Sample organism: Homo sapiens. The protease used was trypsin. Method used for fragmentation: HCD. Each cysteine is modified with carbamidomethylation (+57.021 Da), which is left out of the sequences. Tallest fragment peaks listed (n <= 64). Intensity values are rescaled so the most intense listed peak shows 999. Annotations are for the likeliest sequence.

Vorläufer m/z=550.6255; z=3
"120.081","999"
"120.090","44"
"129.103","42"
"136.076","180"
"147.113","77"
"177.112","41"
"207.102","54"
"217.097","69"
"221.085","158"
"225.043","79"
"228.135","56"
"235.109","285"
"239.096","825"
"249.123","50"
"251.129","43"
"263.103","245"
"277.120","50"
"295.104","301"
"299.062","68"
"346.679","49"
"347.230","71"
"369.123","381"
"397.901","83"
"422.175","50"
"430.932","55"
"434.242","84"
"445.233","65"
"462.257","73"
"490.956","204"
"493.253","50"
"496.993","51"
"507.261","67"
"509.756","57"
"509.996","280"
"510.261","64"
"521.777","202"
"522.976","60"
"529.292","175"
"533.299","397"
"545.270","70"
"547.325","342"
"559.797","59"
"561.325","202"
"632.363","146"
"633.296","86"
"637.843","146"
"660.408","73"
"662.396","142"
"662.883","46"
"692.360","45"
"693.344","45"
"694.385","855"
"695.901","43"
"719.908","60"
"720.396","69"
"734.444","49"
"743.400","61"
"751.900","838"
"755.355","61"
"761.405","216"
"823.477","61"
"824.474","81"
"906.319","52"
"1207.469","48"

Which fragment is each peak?
147.113 y1; 347.230 y3; 462.257 y4; 561.325 y5; 632.363 y6; 761.405 y7; 559.797 y10++; 637.843 y11++; 694.385 y12++; 751.900 y13++; 263.103 b2; 445.233 b7++; 509.756 b8++; 545.270 b9++; 129.103 y1-H2O; 743.400 y7-H2O; 235.109 a2; 529.292 prec-CH4SO+++; 120.081 F immonium; 510.261 b8++ iso1

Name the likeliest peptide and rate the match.
- FDLRPLM(+15.99)EAVDTVK [near certain]

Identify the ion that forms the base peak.
The annotation at m/z 120.081 is F immonium, which stands for the immonium ion of phenylalanine.

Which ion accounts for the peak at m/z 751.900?
m/z: 751.900 | Ion: y13++ | Description: the last 13 residues (DLRPLMEAVDTVK), charge 2+

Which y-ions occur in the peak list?
y1, y3, y4, y5, y6, y7, y10, y11, y12 and y13.